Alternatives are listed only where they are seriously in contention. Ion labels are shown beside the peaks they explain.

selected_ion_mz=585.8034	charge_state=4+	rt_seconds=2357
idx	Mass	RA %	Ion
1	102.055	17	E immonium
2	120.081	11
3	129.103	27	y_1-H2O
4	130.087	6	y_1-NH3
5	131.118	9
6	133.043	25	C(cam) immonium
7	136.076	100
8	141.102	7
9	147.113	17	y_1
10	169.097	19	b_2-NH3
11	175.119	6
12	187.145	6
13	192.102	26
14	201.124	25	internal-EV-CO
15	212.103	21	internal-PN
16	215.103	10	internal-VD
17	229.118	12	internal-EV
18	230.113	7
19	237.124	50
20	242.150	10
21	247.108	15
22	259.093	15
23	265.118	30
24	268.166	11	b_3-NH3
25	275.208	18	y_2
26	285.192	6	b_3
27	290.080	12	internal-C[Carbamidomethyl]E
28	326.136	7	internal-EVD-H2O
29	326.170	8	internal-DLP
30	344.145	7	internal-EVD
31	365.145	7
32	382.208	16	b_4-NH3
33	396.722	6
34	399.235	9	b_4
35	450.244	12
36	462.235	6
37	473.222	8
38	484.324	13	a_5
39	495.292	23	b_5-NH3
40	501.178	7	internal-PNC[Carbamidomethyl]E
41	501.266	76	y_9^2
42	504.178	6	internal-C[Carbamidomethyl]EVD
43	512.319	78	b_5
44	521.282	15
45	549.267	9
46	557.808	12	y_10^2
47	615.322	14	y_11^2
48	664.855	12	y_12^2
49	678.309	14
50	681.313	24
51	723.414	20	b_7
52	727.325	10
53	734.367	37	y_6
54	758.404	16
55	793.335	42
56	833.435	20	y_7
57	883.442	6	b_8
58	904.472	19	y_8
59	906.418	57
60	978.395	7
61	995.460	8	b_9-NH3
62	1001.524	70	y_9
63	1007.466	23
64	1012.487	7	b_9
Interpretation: KGVNLPNC[Carbamidomethyl]EVDLPAVSEQDKK
P(correct): 99%
PTMs: carbamidomethylation on C8
Precursor mass error: +2.3 ppm
Protein: Pyruvate kinase (LOC116300021, A0A6P8I9C5)
Residues: 205-225
Likely interfering peptide: YTIDESWEK/2 at m/z 585.77, with b_2 265.118, y_3 462.235, y_4 549.267, y_5 678.309, y_6 793.335, y_7 906.418, y_8 1007.466

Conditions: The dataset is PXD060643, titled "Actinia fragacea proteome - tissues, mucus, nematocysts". Species sampled: Actinia fragacea. Experimental condition: extract: SDT buffer protein extract, trypsin digest. The digesting enzyme was trypsin. MS/MS on Q Exactive HF, fragmentation by HCD.